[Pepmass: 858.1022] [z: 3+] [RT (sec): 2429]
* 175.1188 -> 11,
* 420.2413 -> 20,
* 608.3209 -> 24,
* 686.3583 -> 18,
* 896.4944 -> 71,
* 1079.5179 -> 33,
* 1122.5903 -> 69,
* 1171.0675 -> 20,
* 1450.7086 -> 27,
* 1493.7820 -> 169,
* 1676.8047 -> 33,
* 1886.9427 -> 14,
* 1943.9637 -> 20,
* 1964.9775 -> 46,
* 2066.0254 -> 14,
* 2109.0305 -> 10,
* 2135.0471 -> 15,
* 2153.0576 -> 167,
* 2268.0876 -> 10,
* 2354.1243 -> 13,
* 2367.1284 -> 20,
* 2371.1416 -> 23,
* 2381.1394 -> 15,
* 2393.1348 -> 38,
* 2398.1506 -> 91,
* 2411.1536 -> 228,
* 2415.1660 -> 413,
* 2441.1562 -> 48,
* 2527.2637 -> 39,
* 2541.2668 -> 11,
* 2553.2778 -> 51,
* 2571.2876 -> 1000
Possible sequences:
#1 [TMTpro]-DSTPTASDSQRPEPLGPGGVSGR, probability 0.90
Modified residues: a TMTpro tag on the N-terminus
Calculated mass: 2571.2850 Da
Share of listed intensity explained: 28%
Cleavages seen: 9 of 22
Peaks accounted for:
1493.7820,y15
2153.0576,y22
896.4944,y10
1122.5903,y12
1964.9775,y20
1079.5179,b8
1676.8047,b13
1450.7086,b11
608.3209,b3
420.2413,b1
1943.9637,b16
686.3583,y8
2135.0471,y22-H2O
2381.1394,b22-NH3
1886.9427,b15
2066.0254,y21
175.1188,y1

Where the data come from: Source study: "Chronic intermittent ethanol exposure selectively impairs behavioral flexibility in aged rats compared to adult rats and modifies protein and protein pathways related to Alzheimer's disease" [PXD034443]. The sample was obtained from Rattus norvegicus. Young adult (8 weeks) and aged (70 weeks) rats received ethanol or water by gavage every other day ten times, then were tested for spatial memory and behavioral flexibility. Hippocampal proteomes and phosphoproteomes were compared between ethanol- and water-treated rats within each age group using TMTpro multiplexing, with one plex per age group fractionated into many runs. Conditions of this sample: material: hippocampus; time: young adult (8 weeks old at start); tmt mix: ethanol gavage and water gavage rats; fraction: 11. Proteins were digested with trypsin. Recorded on Q Exactive HF.